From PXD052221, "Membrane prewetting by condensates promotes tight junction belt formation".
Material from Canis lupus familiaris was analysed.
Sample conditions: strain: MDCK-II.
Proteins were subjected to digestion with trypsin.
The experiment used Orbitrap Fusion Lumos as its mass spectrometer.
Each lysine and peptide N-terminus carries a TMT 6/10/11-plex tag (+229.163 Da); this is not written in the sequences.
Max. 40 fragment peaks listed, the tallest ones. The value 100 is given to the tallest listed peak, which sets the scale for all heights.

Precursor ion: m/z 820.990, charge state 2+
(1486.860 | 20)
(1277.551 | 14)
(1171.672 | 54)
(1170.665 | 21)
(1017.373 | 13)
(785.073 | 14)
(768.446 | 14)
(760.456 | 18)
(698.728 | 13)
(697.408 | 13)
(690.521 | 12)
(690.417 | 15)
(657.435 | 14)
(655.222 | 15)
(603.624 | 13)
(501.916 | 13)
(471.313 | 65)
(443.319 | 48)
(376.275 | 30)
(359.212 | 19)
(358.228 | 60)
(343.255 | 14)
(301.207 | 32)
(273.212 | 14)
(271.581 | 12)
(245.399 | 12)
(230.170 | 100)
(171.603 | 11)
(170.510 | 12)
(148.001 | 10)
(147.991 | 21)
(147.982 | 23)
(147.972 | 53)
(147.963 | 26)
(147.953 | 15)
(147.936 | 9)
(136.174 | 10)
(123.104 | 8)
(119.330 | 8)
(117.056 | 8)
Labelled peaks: 376.28 is y1 +K | 760.46 is y5 | 1170.67 is y9 | 301.21 is b1 +A | 358.23 is b2 +G | 471.31 is b3 +L | 697.41 is b5 +PE | 768.45 is b6 +A | 273.21 is a1 | 443.32 is a3 | 230.17 is tag ion
Putative IDs:
#1 AGLPEALAGQQK (confident)
Mods: only the fixed ones; Elemental formula: C67[13C]8H127N17[15N]2O21; Monoisotopic mass: 1639.9663 Da; Matched intensity: 46%; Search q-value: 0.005; Observed mass: 1639.965 Da; Order not fixed by the main ion series: P4-E5, A8-Q11